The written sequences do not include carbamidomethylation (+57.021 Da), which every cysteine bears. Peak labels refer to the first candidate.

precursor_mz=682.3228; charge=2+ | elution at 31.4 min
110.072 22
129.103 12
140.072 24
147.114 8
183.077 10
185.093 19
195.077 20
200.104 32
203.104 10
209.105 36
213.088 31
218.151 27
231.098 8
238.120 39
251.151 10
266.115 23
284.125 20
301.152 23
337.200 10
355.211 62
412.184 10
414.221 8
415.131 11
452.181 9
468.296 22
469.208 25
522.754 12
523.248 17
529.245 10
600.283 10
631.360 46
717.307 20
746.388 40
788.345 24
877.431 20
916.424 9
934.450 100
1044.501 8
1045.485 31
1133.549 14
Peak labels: y1 +K 147.114; y2 +A 218.151; y3 +H 355.211; y4 +L 468.296; y5 +Y 631.360; y6 +D 746.388; y7 +M 877.431; y8 +G 934.450; y10 +AQ 1133.549; b2 +Q[Deamidated]T 231.098; y1-18 129.103; y3-18 337.200; y9-18 1044.501; y9-17 1045.485; y9-18^2 522.754; y9-17^2 523.248; b2-18 213.088; b3-18 284.125; b4-18 412.184; b5-18 469.208; a2 203.104; AQ internal 200.104; HA internal 209.105; LH internal 251.151; TAQ internal 301.152; DYLH internal 529.245; imm H 110.072
Possible identities: {"Q[Deamidated]TAQGMDYLHAK": 0.99}
Theoretical neutral mass: 1362.6238 Da | Precursor error: +5.3 ppm | Order taken from the database: Q1-T2, A3-Q4

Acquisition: This one is from Homo sapiens. The enzyme used for digestion was trypsin. Fragmentation mode: HCD.